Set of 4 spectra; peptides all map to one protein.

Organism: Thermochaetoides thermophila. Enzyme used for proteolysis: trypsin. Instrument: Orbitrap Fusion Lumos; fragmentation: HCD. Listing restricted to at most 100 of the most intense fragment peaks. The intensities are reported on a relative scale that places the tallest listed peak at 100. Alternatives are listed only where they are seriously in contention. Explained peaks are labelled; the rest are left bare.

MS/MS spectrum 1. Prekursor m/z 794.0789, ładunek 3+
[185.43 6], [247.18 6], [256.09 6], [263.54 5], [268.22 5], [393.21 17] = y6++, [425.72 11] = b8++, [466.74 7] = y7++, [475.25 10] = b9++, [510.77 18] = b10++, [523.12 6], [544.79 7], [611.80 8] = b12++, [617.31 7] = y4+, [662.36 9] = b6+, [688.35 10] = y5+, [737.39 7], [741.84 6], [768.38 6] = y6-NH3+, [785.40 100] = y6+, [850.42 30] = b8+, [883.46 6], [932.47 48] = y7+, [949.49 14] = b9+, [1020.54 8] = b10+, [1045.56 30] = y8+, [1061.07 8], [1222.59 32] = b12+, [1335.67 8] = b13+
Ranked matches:
#1 NHPTLVMGVASDILFPAWQQR	99%

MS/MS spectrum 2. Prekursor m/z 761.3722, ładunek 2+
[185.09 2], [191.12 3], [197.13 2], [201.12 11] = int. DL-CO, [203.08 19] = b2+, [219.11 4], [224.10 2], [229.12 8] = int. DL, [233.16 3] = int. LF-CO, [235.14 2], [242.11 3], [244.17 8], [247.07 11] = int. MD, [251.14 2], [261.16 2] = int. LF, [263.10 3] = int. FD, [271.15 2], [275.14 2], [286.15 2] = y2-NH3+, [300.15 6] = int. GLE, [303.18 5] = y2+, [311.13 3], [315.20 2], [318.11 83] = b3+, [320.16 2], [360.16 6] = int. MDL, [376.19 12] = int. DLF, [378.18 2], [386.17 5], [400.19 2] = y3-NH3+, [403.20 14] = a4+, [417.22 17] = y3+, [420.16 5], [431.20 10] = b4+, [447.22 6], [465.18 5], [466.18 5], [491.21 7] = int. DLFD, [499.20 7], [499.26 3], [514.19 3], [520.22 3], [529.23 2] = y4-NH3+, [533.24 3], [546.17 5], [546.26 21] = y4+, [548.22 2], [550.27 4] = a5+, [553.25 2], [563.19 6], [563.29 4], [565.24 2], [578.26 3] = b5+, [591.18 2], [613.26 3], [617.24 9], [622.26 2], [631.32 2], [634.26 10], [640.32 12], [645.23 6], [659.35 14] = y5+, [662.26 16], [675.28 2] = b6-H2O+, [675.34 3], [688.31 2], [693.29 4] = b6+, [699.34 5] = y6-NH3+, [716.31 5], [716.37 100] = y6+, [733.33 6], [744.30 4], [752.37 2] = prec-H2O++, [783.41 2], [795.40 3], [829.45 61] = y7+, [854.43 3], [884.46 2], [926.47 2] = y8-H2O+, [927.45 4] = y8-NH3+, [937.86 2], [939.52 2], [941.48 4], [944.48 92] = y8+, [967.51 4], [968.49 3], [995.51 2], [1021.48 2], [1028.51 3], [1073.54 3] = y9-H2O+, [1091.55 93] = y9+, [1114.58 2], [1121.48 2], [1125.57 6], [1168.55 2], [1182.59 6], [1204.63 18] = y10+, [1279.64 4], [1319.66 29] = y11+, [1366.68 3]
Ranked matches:
#1 AMDLFDLGLENQR	99%

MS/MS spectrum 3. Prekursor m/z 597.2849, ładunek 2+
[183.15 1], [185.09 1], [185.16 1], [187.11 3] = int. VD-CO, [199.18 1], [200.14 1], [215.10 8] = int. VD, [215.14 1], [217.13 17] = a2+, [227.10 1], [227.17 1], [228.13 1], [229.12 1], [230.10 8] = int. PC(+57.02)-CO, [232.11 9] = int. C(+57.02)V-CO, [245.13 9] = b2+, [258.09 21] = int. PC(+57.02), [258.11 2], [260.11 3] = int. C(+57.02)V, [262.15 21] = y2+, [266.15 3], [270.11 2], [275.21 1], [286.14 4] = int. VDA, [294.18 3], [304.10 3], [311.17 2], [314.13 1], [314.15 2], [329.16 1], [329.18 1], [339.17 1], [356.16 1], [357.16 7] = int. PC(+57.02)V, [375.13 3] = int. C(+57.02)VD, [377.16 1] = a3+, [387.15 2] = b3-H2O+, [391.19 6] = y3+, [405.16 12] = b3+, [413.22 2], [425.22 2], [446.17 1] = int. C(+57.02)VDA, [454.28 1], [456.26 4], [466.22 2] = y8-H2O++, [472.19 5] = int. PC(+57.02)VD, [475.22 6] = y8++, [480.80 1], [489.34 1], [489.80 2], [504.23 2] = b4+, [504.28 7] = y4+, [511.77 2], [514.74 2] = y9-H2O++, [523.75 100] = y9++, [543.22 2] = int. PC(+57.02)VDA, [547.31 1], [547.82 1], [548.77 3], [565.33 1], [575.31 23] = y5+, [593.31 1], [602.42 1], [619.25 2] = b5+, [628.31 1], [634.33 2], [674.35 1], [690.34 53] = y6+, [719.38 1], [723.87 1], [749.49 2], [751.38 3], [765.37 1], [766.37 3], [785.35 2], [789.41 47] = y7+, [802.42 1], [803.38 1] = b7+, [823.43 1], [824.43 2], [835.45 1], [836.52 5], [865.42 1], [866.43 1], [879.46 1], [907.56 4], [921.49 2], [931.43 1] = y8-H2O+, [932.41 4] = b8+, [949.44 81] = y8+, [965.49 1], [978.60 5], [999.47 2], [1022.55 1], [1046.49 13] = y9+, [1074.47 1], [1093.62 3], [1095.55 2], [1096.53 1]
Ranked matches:
#1 FPC(+57.02)VDALESR	99%

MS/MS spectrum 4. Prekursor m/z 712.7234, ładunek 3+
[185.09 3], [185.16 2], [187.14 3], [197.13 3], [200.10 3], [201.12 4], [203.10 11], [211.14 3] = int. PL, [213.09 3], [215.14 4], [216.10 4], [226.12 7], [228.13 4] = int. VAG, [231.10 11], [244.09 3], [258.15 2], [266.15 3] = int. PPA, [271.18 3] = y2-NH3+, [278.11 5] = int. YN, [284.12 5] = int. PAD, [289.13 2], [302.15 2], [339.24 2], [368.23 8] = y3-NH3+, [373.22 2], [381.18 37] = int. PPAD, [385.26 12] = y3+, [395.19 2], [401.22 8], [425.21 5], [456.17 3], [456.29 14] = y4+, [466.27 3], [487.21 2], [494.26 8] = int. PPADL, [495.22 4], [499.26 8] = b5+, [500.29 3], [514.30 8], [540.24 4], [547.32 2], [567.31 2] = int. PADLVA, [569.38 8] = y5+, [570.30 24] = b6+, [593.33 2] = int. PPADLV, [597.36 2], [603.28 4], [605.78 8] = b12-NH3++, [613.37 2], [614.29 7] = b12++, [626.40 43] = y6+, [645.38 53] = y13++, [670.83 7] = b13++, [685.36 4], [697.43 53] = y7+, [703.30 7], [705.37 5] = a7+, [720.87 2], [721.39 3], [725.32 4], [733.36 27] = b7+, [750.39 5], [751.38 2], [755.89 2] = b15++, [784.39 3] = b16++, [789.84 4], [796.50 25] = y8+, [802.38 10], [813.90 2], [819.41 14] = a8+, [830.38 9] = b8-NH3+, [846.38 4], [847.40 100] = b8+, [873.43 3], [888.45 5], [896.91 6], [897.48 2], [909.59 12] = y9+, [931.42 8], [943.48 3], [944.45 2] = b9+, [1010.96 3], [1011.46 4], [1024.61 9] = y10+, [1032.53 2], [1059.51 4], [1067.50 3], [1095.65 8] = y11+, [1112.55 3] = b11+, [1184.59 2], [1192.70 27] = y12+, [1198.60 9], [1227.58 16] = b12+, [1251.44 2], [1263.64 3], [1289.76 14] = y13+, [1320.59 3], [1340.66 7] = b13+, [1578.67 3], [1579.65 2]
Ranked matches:
#1 RAAAEAYNPPADLVAGLAPLR	99%

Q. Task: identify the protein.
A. Homoserine O-acetyltransferase-like protein (CTHT_0004280, G0RZU9, Chaetomium thermophilum).

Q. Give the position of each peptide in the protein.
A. FPCVDALESR (110-119), AMDLFDLGLENQR (427-439), RAAAEAYNPPADLVAGLAPLR (503-523), NHPTLVMGVASDILFPAWQQR (524-544).

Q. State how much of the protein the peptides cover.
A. Of 592 residues, they cover 65 (11%).